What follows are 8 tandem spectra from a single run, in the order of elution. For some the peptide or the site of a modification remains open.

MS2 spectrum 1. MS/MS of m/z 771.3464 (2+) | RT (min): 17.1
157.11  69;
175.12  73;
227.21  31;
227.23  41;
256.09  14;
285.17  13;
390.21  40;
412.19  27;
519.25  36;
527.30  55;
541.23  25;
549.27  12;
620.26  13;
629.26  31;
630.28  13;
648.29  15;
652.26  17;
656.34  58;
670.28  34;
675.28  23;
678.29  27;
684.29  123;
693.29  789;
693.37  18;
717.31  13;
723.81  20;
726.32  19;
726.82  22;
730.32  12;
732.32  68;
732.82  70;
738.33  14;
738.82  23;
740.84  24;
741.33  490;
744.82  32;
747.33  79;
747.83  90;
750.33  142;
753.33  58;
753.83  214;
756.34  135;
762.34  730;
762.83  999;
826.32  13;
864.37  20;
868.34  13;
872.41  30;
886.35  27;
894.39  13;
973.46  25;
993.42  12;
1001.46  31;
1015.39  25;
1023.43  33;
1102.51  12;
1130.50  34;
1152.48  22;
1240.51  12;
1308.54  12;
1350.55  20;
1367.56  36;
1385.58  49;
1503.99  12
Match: RQLEESEEESQR with a sodium ion in place of a proton (+21.982 Da); the site is not settled
Posterior probability: 0.90
Alternative assignments: -
From protein: Myosin-11a isoform X1 (myh11a, A0A8M9QFE6) | Residues: 1891-1902 | Taxon: Danio rerio | Neutral mass: 1540.678 Da
Marked peaks: 157.11 y1-H2O, 175.12 y1, 285.17 b2, 390.21 y3, 519.25 y4, 527.30 b4, 620.26 b10++, 629.26 y10++, 652.26 y5-H2O, 656.34 b5, 670.28 y5, 675.28 b11-H2O++, 684.29 b11++, 693.29 y11++, 762.34 parent-H2O++, 762.83 parent-NH3++, 868.34 y7-H2O, 872.41 b7, 886.35 y7, 1015.39 y8, 1023.43 b8, 1152.48 b9, 1350.55 b11-NH3, 1367.56 b11, 1385.58 y11

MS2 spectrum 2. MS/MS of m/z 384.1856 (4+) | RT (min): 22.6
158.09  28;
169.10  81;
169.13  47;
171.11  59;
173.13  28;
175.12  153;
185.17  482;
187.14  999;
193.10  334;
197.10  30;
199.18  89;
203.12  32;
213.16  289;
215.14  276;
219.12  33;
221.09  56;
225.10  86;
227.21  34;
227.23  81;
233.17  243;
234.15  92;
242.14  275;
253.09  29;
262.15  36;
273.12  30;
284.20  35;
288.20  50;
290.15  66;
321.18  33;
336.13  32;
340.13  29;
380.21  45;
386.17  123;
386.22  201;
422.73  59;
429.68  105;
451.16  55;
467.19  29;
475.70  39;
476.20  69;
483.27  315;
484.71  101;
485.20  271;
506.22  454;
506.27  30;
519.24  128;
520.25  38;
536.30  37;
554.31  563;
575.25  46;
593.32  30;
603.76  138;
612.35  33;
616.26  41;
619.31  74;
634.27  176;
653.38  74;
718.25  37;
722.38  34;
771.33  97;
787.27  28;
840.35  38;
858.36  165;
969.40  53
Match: TLIGYQSHDDT[-18.0106]SSK
Posterior probability: 0.55
Alternative assignments: TLIGYQSHDD[-18.0106]TSSK, 0.25
Neutral mass: 1532.713 Da
Marked peaks for the first candidate: 187.14 a2, 215.14 b2, 234.15 y2, 284.20 internal-LIG, 321.18 y3, 340.13 internal-SHD, 386.17 y7++, 429.68 y8++, 451.16 internal-HDDT[-18.0106], 484.71 y9-H2O++, 485.20 y9-NH3++, 519.24 y5, 575.25 y10++, 603.76 y11++, 616.26 y6-H2O, 634.27 y6, 771.33 y7, 840.35 y8-H2O, 858.36 y8, 969.40 y9-NH3

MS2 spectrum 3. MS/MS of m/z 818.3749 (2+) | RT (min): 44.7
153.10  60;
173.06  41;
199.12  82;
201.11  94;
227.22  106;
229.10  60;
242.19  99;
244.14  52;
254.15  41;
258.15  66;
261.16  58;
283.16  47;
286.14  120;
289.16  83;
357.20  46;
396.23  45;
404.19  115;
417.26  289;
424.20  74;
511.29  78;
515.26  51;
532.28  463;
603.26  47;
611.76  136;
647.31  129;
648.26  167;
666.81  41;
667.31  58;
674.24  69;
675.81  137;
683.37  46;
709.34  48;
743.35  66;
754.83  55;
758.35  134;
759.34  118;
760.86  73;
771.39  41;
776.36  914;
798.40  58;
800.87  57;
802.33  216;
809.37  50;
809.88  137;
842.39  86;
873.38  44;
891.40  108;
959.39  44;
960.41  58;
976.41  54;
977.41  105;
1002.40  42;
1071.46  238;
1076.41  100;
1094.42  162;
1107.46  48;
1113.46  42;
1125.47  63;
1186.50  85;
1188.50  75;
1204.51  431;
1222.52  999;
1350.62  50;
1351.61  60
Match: DGIKPMW[+31.9898]EDDRNK
Posterior probability: 0.90
Alternative assignments: -
PTMs: dioxidation on W7 | Cleavages seen: 10 of 12 | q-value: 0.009 | From protein: Eukaryotic translation initiation factor 4E family member 1c isoform X1 (eif4e1c, A0AC58H109) | Residues: 109-121 | Taxon: Danio rerio | Neutral mass: 1634.735 Da | Order taken from the database: M6-W7, N12-K13
Marked peaks: 173.06 b2, 201.11 internal-PM-CO, 229.10 internal-PM, 242.19 internal-IK, 258.15 a3, 261.16 y2, 286.14 b3, 357.20 internal-KPM, 396.23 b4-H2O, 417.26 y3, 511.29 b5, 515.26 y4-NH3, 532.28 y4, 603.26 y9-NH3++, 611.76 y9++, 647.31 y5, 666.81 y10-H2O++, 667.31 y10-H2O++ isotope, 675.81 y10++, 758.35 y6-H2O, 760.86 y12++, 776.36 y6, 809.37 parent-H2O++, 842.39 b7-H2O, 976.41 y7-H2O, 977.41 y7-NH3, 1107.46 y8-H2O, 1125.47 y8, 1204.51 y9-H2O, 1222.52 y9, 1350.62 y10, 1351.61 y10 isotope

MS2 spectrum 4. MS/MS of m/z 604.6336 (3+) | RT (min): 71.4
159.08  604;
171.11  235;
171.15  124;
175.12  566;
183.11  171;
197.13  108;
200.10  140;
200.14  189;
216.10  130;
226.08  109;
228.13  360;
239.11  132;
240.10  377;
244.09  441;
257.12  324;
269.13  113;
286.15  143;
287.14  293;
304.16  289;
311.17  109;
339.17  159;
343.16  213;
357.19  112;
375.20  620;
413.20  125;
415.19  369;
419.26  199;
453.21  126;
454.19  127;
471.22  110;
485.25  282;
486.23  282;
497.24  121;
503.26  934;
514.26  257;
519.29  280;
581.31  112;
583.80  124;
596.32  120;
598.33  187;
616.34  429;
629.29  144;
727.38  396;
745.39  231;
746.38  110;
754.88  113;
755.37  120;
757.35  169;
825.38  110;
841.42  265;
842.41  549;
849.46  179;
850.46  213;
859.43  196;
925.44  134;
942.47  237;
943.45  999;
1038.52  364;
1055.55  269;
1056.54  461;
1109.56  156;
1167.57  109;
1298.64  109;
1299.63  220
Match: none found
Neutral mass: 1810.879 Da

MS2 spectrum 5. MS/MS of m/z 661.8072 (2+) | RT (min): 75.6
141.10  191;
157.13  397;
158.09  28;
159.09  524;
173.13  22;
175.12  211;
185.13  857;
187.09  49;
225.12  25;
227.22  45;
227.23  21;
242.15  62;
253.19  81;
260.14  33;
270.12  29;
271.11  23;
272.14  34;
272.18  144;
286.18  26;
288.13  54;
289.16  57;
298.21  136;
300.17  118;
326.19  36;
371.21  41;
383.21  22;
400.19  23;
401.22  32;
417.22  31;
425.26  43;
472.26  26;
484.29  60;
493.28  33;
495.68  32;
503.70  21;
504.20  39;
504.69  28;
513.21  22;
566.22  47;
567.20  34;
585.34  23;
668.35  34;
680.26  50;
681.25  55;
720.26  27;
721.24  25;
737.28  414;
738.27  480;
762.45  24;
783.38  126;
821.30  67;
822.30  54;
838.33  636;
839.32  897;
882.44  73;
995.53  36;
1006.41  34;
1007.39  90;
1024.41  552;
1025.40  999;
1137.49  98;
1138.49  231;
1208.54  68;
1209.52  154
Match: IAIWTGN[+0.9840]C[+45.9877]QNR
Posterior probability: 0.80
Alternative assignments: -
Neutral mass: 1321.600 Da
Marked peaks: 157.13 a2, 158.09 y1-NH3, 159.09 Imm-W, 175.12 y1, 185.13 b2, 260.14 internal-WT-CO, 270.12 internal-WT-H2O, 272.14 y2-NH3, 272.18 internal-IW-CO, 288.13 internal-WT, 289.16 y2, 298.21 b3, 300.17 internal-IW, 371.21 internal-AIW, 383.21 internal-IWT-H2O, 400.19 y3-NH3, 401.22 internal-IWT, 417.22 y3, 472.26 internal-AIWT, 484.29 b4, 504.20 y8-H2O++, 504.69 y8-NH3++, 513.21 y8++, 566.22 y4, 585.34 b5, 681.25 y5, 721.24 y6-NH3, 738.27 y6, 821.30 y7-H2O, 822.30 y7-NH3, 839.32 y7, 1007.39 y8-H2O, 1025.40 y8, 1138.49 y9, 1209.52 y10

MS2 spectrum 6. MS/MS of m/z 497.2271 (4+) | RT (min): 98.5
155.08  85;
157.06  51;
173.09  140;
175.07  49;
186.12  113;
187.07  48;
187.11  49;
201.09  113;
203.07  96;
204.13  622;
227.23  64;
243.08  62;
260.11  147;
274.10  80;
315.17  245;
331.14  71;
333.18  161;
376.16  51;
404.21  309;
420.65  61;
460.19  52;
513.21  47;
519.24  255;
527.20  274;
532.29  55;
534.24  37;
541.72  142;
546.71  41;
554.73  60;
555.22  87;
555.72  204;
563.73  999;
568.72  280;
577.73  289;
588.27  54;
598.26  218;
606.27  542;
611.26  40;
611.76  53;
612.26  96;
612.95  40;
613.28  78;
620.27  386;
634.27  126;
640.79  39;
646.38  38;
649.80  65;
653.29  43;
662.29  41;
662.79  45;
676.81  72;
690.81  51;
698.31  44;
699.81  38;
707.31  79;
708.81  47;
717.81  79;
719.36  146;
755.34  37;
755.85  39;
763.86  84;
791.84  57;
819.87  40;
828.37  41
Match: MQAELDNVNTLLSDAEGK plus a calcium ion in place of two protons (+37.947 Da), site not determined
Posterior probability: 0.90
Alternative assignments: -
From protein: Myosin-9 isoform X1 (myh9b, A0AC58J082) | Residues: 1281-1298 | Taxon: Danio rerio | Neutral mass: 1984.879 Da
Marked peaks: 186.12 y2-H2O, 187.11 y2-NH3, 204.13 y2, 243.08 b2-NH3, 260.11 b2, 274.10 internal-SDA, 315.17 y3-H2O, 331.14 b3, 333.18 y3, 404.21 y4, 460.19 b4, 519.24 y5, 588.27 y6-H2O, 606.27 y6, 698.31 y13-H2O++, 707.31 y13++, 719.36 y7, 755.34 y14-NH3++, 755.85 y14-NH3++ isotope, 763.86 y14++, 828.37 y15++

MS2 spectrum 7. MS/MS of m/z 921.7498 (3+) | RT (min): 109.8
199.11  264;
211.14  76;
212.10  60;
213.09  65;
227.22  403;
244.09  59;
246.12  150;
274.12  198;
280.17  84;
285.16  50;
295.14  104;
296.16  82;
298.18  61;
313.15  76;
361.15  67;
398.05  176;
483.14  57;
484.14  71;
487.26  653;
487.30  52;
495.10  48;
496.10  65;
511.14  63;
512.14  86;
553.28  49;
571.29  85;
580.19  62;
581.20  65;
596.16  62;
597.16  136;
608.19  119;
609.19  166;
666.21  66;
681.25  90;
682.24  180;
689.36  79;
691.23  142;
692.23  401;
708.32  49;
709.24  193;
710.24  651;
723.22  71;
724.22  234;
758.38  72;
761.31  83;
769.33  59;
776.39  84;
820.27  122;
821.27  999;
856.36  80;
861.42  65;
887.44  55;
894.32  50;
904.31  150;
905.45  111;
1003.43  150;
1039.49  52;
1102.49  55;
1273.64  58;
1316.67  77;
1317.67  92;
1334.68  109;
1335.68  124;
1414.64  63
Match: SWSPLPDSYSQTPGGTVFS[+79.9663]TTPGGTR
Posterior probability: 0.55
Alternative assignments: SWSPLPDSYSQTPGGTVFSTT[+79.9663]PGGTR, 0.15; SWSPLPDSYSQTPGGTVFST[+79.9663]TPGGTR, 0.10
Neutral mass: 2762.228 Da
Marked peaks for the first candidate: 212.10 internal-PGG, 246.12 a2, 274.12 b2, 280.17 internal-SPL-H2O, 298.18 internal-SPL, 313.15 internal-TPGG, 361.15 b3, 487.26 y5, 553.28 b5-H2O, 571.29 b5, 689.36 y7, 758.38 y8-H3PO4, 856.36 y8, 905.45 y9-H3PO4, 1003.43 y9, 1102.49 y10, 1316.67 y14-H3PO4, 1317.67 y14-H3PO4 isotope, 1414.64 y14

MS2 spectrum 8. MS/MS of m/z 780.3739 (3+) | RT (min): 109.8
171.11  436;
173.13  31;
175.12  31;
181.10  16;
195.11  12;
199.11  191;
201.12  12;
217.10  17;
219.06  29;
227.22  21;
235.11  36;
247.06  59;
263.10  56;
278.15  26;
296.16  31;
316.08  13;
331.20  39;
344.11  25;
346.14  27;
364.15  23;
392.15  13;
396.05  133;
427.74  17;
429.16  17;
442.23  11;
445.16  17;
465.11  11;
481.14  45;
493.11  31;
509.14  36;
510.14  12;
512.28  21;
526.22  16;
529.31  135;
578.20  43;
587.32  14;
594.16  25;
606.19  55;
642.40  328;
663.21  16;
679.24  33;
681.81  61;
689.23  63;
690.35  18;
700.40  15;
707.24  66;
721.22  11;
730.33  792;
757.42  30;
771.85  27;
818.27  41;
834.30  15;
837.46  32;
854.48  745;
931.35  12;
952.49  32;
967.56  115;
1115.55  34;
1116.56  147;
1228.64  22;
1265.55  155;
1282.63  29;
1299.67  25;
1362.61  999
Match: FDTVEDFWALYN[+0.9840]HIQQPSK
Posterior probability: 0.90
Alternative assignments: -
PTMs: deamidation on N12 | Cleavages seen: 10 of 18 | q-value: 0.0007 | From protein: Eukaryotic translation initiation factor 4E family member 1c isoform X1 (eif4e1c, A0AC58H109) | Residues: 79-97 | Taxon: Danio rerio | Neutral mass: 2338.100 Da | Order taken from the database: F1-D2, V4-W8, P17-K19
Marked peaks: 235.11 a2, 263.10 b2, 331.20 y3, 346.14 b3-H2O, 364.15 b3, 442.23 y4-NH3, 587.32 y5, 700.40 y6, 837.46 y7, 952.49 y8, 1115.55 y9, 1228.64 y10, 1299.67 y11

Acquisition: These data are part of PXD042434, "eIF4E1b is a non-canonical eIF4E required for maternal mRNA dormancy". Taxonomy: Danio rerio. The digestion used trypsin. The peptide ions were fragmented by HCD.